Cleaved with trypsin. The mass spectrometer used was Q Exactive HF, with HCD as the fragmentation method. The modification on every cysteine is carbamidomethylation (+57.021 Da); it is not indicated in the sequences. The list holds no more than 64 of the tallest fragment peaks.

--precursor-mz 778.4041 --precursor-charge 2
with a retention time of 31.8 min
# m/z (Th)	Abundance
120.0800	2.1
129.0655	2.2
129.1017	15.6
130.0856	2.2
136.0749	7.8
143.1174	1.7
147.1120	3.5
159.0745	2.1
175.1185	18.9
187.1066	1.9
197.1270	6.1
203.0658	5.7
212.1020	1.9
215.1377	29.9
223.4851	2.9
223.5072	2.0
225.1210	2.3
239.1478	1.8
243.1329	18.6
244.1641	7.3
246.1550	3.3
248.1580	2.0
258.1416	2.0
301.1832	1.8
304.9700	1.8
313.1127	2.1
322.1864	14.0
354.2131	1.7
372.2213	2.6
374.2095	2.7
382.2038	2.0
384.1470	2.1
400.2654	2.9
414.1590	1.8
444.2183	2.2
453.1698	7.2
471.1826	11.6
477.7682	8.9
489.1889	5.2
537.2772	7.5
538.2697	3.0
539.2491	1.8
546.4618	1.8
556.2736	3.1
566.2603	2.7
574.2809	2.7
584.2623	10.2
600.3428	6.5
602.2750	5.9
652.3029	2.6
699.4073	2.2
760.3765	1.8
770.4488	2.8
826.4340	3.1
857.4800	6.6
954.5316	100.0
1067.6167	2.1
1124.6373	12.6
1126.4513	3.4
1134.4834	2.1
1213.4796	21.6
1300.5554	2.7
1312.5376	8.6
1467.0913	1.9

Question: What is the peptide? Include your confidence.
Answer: SDAGTGLPSAVAERPK
Assignment confidence: 99%

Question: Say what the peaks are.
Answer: y1 +K (147.1120) | y2 +P (244.1641) | y3 +R (400.2654) | y5 +AE (600.3428) | y6 +V (699.4073) | y7 +A (770.4488) | y8 +S (857.4800) | y9 +P (954.5316) | y9++ (477.7682) | y10 +L (1067.6167) | y11 +G (1124.6373) | b2 +SD (203.0658) | b6 (489.1889) | b7 +L (602.2750) | y1-H2O (129.1017) | y1-NH3 (130.0856) | b4-H2O (313.1127) | b5-H2O (414.1590) | b6-H2O (471.1826) | b7-H2O (584.2623) | a7 (574.2809) | int AG (129.0655) | int GT (159.0745) | int SAV (258.1416)

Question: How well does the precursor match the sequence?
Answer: Compared with the calculated m/z (778.4074), the error amounts to -4.2 ppm.

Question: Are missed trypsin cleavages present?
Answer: Missed sites: 0.

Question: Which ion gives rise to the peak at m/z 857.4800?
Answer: The peak at m/z 857.4800 belongs to y8, i.e. the last 8 residues (SAVAERPK), charge 1+.